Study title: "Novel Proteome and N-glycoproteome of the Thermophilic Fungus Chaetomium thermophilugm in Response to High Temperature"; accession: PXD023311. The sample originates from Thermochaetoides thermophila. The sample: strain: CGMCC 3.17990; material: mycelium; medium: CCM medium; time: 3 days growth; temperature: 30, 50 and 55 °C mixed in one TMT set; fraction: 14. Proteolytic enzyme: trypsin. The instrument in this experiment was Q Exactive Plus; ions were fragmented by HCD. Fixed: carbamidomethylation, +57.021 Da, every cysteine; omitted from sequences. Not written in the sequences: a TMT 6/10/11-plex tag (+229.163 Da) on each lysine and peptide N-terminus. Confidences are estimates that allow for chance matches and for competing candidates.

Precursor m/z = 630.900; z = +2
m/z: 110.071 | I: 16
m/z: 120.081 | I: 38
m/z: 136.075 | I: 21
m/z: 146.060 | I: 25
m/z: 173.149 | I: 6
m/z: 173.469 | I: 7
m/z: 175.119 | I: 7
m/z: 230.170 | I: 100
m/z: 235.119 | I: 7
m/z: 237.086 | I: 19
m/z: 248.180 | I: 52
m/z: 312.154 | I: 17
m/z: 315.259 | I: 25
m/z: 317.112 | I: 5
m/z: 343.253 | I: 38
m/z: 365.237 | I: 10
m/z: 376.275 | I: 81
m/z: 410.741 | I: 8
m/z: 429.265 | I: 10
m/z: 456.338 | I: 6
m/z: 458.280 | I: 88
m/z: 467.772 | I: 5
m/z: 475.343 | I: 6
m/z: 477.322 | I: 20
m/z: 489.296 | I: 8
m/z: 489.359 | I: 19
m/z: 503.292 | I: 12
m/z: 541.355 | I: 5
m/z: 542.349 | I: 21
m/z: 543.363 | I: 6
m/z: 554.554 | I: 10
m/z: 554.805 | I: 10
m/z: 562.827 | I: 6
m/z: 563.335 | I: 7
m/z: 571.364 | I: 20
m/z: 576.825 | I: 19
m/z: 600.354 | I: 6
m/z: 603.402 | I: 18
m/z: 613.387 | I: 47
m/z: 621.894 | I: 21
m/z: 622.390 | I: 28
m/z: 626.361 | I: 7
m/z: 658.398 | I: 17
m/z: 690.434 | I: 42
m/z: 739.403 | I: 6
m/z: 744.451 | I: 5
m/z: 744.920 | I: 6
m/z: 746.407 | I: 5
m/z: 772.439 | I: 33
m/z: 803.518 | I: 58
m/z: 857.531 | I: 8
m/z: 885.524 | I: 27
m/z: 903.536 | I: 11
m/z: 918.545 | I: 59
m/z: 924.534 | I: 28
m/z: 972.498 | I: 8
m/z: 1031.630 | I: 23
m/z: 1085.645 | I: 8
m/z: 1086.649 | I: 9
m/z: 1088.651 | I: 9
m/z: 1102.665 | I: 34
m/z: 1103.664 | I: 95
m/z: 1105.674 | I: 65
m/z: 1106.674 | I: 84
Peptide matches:
- IDLSNIK (prob. 50%)
- LDLSNIK (prob. 50%)
I/L variants: identical fragment masses.
Fragment annotation under the best match: y1 (376.28) | y2 (489.36) | y3 (603.40) | y4 (690.43) | y5 (803.52) | y6 (918.55) | b1 (343.25) | b2 (458.28) | b3 (571.36) | b4 (658.40) | b5 (772.44) | b6 (885.52) | a1 (315.26) | a6 (857.53) | p-H2O(2+) (621.89) | p-NH3(2+) (622.39) | intact tag (230.17)